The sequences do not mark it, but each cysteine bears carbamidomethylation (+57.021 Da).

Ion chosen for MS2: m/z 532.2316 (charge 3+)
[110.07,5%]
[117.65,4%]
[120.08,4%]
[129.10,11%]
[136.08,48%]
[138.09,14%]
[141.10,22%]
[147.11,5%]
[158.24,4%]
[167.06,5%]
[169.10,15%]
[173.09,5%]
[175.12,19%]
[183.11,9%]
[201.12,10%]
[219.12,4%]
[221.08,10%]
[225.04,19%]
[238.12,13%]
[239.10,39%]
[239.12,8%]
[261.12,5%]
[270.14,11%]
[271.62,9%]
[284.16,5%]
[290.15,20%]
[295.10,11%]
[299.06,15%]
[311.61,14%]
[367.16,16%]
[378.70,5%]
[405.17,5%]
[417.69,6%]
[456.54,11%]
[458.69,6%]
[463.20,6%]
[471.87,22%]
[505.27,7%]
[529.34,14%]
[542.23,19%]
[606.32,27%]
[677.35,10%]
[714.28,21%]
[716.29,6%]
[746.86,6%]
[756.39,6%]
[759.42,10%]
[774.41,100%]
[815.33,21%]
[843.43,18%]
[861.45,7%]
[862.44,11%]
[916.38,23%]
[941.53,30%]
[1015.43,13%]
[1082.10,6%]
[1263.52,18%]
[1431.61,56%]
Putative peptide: YPATM(ox)VTTGDHDDR [0.99]
Elemental formula: C65H99N19O26S; Bond coverage: 10 of 13; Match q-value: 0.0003; Precursor neutral mass: 1593.673 Da
Fragment matches: 110.07 immonium H; 136.08 immonium Y; 175.12 y1; 261.12 b2; 270.14 internal PAT; 271.62 y4^2+; 290.15 y2; 405.17 y3; 458.69 y8^2+; 542.23 y4; 714.28 y6; 815.33 y7; 916.38 y8; 1263.52 y11; 1431.61 y13

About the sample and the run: The sample was taken from Flavobacterium johnsoniae. Sample conditions: strain: CJ1827 (streptomycin-resistant derivative of ATCC 17061); material: cell lysate; medium: Casitone Yeast Extract (CYE); extract: anti-GFP co-immunoprecipitation after DSSO cross-linking. The digestion used trypsin. The data come from Q Exactive Plus. Where isotope peaks gave a fragment's charge, it was converted to its singly charged m/z.